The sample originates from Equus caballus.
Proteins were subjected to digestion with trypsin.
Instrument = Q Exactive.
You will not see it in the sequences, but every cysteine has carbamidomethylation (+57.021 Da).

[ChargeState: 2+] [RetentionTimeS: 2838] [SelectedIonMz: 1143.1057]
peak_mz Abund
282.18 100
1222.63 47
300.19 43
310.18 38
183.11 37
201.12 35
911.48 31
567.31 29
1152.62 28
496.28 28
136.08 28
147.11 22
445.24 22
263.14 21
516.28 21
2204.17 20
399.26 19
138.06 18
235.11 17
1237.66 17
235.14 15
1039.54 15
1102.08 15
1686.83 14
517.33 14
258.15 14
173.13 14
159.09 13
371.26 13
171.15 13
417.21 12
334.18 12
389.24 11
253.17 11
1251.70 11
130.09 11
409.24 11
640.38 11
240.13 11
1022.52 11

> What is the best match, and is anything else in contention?
VTVVYAENGTVLQGSTVASVYK
Chance of being right: 0.99

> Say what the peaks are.
- 282.18: b3-H2O+
- 300.19: b3+
- 310.18: y2+
- 183.11: b2-H2O+
- 201.12: b2+
- 911.48: y9+
- 567.31: y5+
- 1152.62: y11+
- 496.28: y4+
- 136.08: imm. Y
- 147.11: y1+
- 263.14: int. VY
- 399.26: b4+
- 235.11: int. YA
- 235.14: int. VY-CO
- 1039.54: y10+
- 258.15: int. GTV
- 173.13: a2+
- 371.26: a4+
- 334.18: int. VYA
- 1251.70: y12+
- 130.09: y1-NH3+
- 409.24: y3+
- 240.13: int. GTV-H2O
- 1022.52: y10-NH3+

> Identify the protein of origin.
Paraoxonase (PON1, F7DTV1), residues 350 to 371.